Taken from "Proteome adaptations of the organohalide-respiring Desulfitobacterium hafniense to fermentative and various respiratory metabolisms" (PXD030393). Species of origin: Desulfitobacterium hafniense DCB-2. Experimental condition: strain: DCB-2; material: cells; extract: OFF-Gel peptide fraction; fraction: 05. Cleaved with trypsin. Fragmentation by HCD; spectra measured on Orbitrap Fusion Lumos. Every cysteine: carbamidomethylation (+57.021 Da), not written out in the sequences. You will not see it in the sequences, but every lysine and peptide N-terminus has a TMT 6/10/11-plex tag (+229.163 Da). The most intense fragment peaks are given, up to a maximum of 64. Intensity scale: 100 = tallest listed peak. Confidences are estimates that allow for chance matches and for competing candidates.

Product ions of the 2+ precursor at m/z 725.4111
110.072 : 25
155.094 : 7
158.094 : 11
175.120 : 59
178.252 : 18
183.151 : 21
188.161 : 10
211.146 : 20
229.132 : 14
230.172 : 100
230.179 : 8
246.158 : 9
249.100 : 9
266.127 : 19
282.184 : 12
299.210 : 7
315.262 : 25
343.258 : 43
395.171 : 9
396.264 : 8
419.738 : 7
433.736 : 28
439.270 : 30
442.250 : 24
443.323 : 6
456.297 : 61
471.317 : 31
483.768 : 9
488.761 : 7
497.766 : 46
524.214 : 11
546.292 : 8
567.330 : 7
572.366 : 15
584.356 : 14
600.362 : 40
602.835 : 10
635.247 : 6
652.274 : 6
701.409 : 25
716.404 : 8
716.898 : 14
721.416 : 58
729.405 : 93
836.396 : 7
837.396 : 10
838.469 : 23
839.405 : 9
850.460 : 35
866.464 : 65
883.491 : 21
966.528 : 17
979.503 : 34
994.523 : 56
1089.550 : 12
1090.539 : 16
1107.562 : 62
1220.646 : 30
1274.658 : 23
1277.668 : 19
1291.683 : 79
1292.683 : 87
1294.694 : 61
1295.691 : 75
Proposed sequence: LQEEHQPLAR (99%)
Modified residues: only the fixed ones | Theoretical neutral mass: 1448.7939 Da | Matched intensity: 69% | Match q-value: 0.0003 | Source protein: Radical SAM domain protein (Dhaf_4919, B8G0H7) | Position in protein: 48-57 | Residues the ladder does not order: none
What each peak is: 110.07 Imm-H | 158.09 y1-NH3 | 175.12 y1 | 183.15 internal-PL-CO | 211.15 internal-PL | 229.13 y2-NH3 | 230.17 whole tag | 246.16 y2 | 266.13 internal-HQ | 282.18 internal-PLA | 315.26 a1 | 343.26 b1 | 395.17 internal-EHQ | 433.74 b5 2+ | 439.27 y4-NH3 | 443.32 a2 | 456.30 y4 | 471.32 b2 | 488.76 b6-H2O 2+ | 497.77 b6 2+ | 524.21 internal-QEEH | 546.29 b7 2+ | 567.33 y5-NH3 | 572.37 a3 | 584.36 y5 | 600.36 b3 | 602.84 b8 2+ | 701.41 a4 | 716.40 parent-H2O 2+ | 716.90 parent-NH3 2+ | 721.42 y6 | 729.41 b4 | 838.47 a5 | 850.46 y7 | 866.46 b5 | 966.53 a6 | 979.50 y8 | 994.52 b6 | 1089.55 y9-H2O | 1090.54 y9-NH3 | 1107.56 y9